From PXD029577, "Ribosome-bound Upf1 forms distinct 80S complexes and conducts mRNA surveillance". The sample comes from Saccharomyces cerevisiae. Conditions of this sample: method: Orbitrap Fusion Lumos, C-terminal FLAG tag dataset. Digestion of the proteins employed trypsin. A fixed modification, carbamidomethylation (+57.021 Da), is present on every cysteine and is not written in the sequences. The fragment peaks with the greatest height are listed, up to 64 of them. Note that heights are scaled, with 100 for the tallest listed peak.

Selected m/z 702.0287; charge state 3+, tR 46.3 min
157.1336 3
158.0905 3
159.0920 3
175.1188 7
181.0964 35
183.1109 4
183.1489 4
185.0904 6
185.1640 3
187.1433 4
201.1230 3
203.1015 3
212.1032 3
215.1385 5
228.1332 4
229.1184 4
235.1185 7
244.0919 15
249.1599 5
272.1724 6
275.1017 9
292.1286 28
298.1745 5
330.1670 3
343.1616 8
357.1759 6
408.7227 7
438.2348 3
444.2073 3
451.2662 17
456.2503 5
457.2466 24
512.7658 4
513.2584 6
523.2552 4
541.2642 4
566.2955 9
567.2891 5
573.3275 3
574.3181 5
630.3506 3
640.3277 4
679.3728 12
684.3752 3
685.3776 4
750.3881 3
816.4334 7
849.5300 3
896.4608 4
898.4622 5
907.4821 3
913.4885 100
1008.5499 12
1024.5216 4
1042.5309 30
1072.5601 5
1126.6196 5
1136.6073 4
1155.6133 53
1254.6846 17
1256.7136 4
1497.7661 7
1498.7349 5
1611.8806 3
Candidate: YQTTLDQVLEPHIDYLR (prob. 0.99)
Calculated monoisotopic mass: 2103.0637 Da
Explained intensity: 72%
Bond coverage: 11 of 16
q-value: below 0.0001
Source protein: Mitochondrial translation factor 2 (MTF2, P10849)
Protein positions: 207-223
Organism: Saccharomyces cerevisiae
Neutral mass: 2103.064 Da
Order not shown by the fragments: Y1-Q2, T3-L5, D6-Q7, Y15-L16
Marked peaks:
157.1336 3 ?
158.0905 3 y1-NH3
159.0920 3 ?
175.1188 7 y1
181.0964 35 ?
183.1109 4 ?
183.1489 4 ?
185.0904 6 internal TT-H2O
185.1640 3 ?
187.1433 4 internal TL-CO
201.1230 3 internal LD-CO
203.1015 3 internal TT
212.1032 3 ?
215.1385 5 internal TL
228.1332 4 internal QV
229.1184 4 internal LD
235.1185 7 internal PH
244.0919 15 internal DQ
249.1599 5 ?
272.1724 6 ?
275.1017 9 b2-NH3
292.1286 28 b2
298.1745 5 ?
330.1670 3 internal TLD
343.1616 8 internal DQV
357.1759 6 internal LDQ
408.7227 7 y6++
438.2348 3 ?
444.2073 3 ?
451.2662 17 y3
456.2503 5 ?
457.2466 24 y7++
512.7658 4 y8-H2O++
513.2584 6 y8-NH3++
523.2552 4 ?
541.2642 4 ?
566.2955 9 y4
567.2891 5 ?
573.3275 3 ?
574.3181 5 ?
630.3506 3 ?
640.3277 4 ?
679.3728 12 y5
684.3752 3 ?
685.3776 4 ?
750.3881 3 ?
816.4334 7 y6
849.5300 3 ?
896.4608 4 y7-NH3
898.4622 5 y15-NH3++
907.4821 3 ?
913.4885 100 y7
1008.5499 12 ?
1024.5216 4 y8-H2O
1042.5309 30 y8
1072.5601 5 ?
1126.6196 5 ?
1136.6073 4 ?
1155.6133 53 y9
1254.6846 17 y10
1256.7136 4 ?
1497.7661 7 y12
1498.7349 5 ?
1611.8806 3 ?